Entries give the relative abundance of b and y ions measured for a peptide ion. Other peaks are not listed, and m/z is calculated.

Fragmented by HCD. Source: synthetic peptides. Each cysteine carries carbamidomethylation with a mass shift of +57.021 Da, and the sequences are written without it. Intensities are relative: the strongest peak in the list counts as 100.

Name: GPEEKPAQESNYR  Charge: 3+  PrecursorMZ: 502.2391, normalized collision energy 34
#1 155.081[32] b2
#2 175.119[8] y1
#3 270.132[1] y4 2+
#4 284.124[9] b3
#5 338.182[7] y2
#6 355.179[1] b7 2+
#7 398.683[1] y6 2+
#8 413.167[6] b4
#9 419.209[1] b8 2+
#10 452.225[14] y3
#11 482.728[29] y8 2+
#12 483.730[3] b9 2+
#13 539.257[49] y4
#14 541.262[4] b5
#15 546.775[29] y9 2+
#16 611.297[13] y10 2+
#17 638.314[1] b6
#18 668.300[58] y5
#19 675.818[29] y11 2+
#20 709.352[4] b7
#21 796.358[21] y6
#22 837.410[3] b8
#23 867.396[15] y7
#24 964.448[100] y8
#25 966.453[10] b9
#26 1092.543[2] y9

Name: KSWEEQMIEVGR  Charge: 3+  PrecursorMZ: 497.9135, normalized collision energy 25
#1 166.108[1] y3 2+
#2 175.119[5] y1
#3 216.134[1] b2
#4 230.629[1] y4 2+
#5 232.140[11] y2
#6 287.171[16] y5 2+
#7 330.653[2] b5 2+
#8 331.209[26] y3
#9 352.692[3] y6 2+
#10 394.682[13] b6 2+
#11 402.214[2] b3
#12 416.721[1] y7 2+
#13 460.251[100] y4
#14 516.745[2] b8 2+
#15 531.256[7] b4
#16 573.336[50] y5
#17 581.266[1] b9 2+
#18 660.299[11] b5
#19 704.376[20] y6
#20 788.357[40] b6
#21 832.435[1] y7
#22 919.398[36] b7
#23 1032.482[3] b8
#24 1161.525[1] b9

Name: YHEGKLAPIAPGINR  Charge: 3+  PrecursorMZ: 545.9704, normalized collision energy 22
#1 175.119[1] y1
#2 278.664[59] y5 2+
#3 289.162[1] y2
#4 301.130[30] b2
#5 314.182[12] y6 2+
#6 364.690[1] b6 2+
#7 400.208[14] b7 2+
#8 402.246[1] y3
#9 419.251[44] y8 2+
#10 430.172[6] b3
#11 448.735[13] b8 2+
#12 454.769[3] y9 2+
#13 459.267[8] y4
#14 487.194[1] b4
#15 505.277[37] b9 2+
#16 540.795[100] b10 2+
#17 556.320[94] y5
#18 575.359[1] y11 2+
#19 589.322[3] b11 2+
#20 603.870[9] y12 2+
#21 615.289[2] b5
#22 617.833[1] b12 2+
#23 627.357[31] y6
#24 668.391[39] y13 2+
#25 728.373[3] b6
#26 736.920[1] y14 2+
#27 740.441[5] y7
#28 799.410[19] b7
#29 837.494[11] y8
#30 896.462[1] b8
#31 908.531[2] y9
#32 1009.547[4] b9
#33 1021.615[1] y10
#34 1080.584[12] b10

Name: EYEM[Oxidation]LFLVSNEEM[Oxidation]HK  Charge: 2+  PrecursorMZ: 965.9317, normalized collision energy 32
#1 147.113[9] y1
#2 284.172[14] y2
#3 431.207[9] y3
#4 569.191[18] b4
#5 682.275[12] b5
#6 755.357[10] y12 2+
#7 890.367[100] y7
#8 989.436[59] y8
#9 1102.520[80] y9
#10 1249.588[54] y10

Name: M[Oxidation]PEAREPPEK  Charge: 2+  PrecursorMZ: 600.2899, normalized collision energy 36
#1 147.113[55] y1
#2 245.095[14] b2
#3 276.155[3] y2
#4 365.663[5] b6 2+
#5 373.208[32] y3
#6 374.138[5] b3
#7 413.725[9] y7 2+
#8 414.189[21] b7 2+
#9 462.716[5] b8 2+
#10 470.261[100] y4
#11 478.246[12] y8 2+
#12 526.772[60] y9 2+
#13 599.304[3] y5
#14 601.276[11] b5
#15 730.319[45] b6
#16 755.405[9] y6
#17 826.442[39] y7
#18 955.484[40] y8
#19 1052.537[43] y9

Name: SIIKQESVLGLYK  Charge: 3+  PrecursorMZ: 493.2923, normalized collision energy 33
#1 147.113[30] y1
#2 201.123[56] b2
#3 297.186[11] y5 2+
#4 310.176[69] y2
#5 314.207[7] b3
#6 350.205[2] b6 2+
#7 390.237[1] y7 2+
#8 393.721[3] b7 2+
#9 423.260[13] y3
#10 442.302[4] b4
#11 480.282[100] y4
#12 518.787[1] y9 2+
#13 528.308[1] b10 2+
#14 570.361[7] b5
#15 582.835[50] y10 2+
#16 593.366[95] y5
#17 639.377[37] y11 2+
#18 692.434[21] y6
#19 695.919[1] y12 2+
#20 699.404[14] b6
#21 779.466[20] y7
#22 786.436[20] b7
#23 885.504[9] b8
#24 908.509[19] y8
#25 1036.567[37] y9
#26 1164.662[2] y10

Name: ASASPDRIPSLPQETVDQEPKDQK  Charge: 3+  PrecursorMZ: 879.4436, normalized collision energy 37
#1 147.113[7] y1
#2 159.076[17] b2
#3 230.114[7] b3
#4 275.171[20] y2
#5 308.177[1] y5 2+
#6 317.146[7] b4
#7 343.167[3] b7 2+
#8 390.198[21] y3
#9 399.709[1] b8 2+
#10 448.235[2] b9 2+
#11 491.751[3] b10 2+
#12 494.241[2] y8 2+
#13 518.293[7] y4
#14 548.293[2] b11 2+
#15 596.820[1] b12 2+
#16 615.346[100] y5
#17 685.326[21] b7
#18 722.849[2] y12 2+
#19 725.370[1] b14 2+
#20 744.389[9] y6
#21 798.410[17] b8
#22 872.447[9] y7
#23 982.495[30] b10
#24 987.474[23] y8
#25 1011.492[1] b19 2+
#26 1054.553[1] y18 2+
#27 1086.543[11] y9
#28 1095.579[71] b11
#29 1160.593[1] y20 2+
#30 1187.590[11] y10
#31 1192.632[1] b12
#32 1316.633[8] y11
#33 1320.691[4] b13
#34 1444.691[1] y12
#35 1449.733[5] b14
#36 1541.744[6] y13
#37 1550.781[1] b15
#38 1764.876[2] b17

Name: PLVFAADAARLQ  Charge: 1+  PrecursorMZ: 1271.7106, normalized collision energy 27
#1 487.299[3] y4
#2 528.318[3] b5
#3 558.336[100] y5
#4 599.355[3] b6
#5 673.363[4] y6
#6 714.382[4] b7
#7 785.419[4] b8
#8 856.456[3] b9
#9 1012.557[17] b10
#10 1125.641[29] b11

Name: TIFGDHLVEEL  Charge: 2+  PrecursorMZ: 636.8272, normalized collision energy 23
#1 132.102[33] y1
#2 215.139[77] b2
#3 261.145[17] y2
#4 362.207[6] b3
#5 390.187[15] y3
#6 392.703[1] b7 2+
#7 419.229[1] b4
#8 442.237[1] b8 2+
#9 489.255[2] y4
#10 506.759[8] b9 2+
#11 529.761[18] y9 2+
#12 571.280[23] b10 2+
#13 586.303[2] y10 2+
#14 602.340[1] y5
#15 671.315[3] b6
#16 739.398[1] y6
#17 784.399[9] b7
#18 854.425[1] y7
#19 883.467[38] b8
#20 911.447[15] y8
#21 1012.510[38] b9
#22 1058.515[100] y9
#23 1141.552[31] b10
#24 1171.599[1] y10

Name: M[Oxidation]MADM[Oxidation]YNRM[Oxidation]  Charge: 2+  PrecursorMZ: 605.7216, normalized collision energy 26
#1 166.053[17] y1
#2 279.083[51] b2
#3 322.154[14] y2
#4 350.120[34] b3
#5 373.652[2] y5 2+
#6 431.165[3] y6 2+
#7 436.197[23] y3
#8 465.147[13] b4
#9 466.684[9] y7 2+
#10 523.199[9] b8 2+
#11 532.204[8] y8 2+
#12 599.261[31] y4
#13 612.183[6] b5
#14 746.296[22] y5
#15 775.246[4] b6
#16 861.323[63] y6
#17 889.289[3] b7
#18 932.360[100] y7
#19 1045.390[7] b8
#20 1063.401[13] y8

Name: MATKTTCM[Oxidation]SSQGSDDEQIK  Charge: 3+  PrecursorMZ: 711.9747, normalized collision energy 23
#1 147.113[12] y1
#2 203.085[8] b2
#3 471.198[9] b8 2+
#4 510.236[10] y9 2+
#5 514.714[13] b9 2+
#6 553.752[14] y10 2+
#7 558.230[8] b10 2+
#8 622.259[20] b11 2+
#9 634.323[10] b6
#10 650.770[12] b12 2+
#11 670.785[11] y12 2+
#12 694.286[38] b13 2+
#13 747.352[11] y6
#14 794.354[8] b7
#15 834.384[24] y7
#16 851.848[9] y15 2+
#17 891.405[100] y8
#18 915.896[9] y16 2+
#19 966.420[23] y17 2+
#20 994.406[8] b18 2+
#21 1001.938[20] y18 2+
#22 1019.464[30] y9
#23 1028.421[13] b9
#24 1106.496[15] y10
#25 1115.453[8] b10
#26 1193.528[12] y11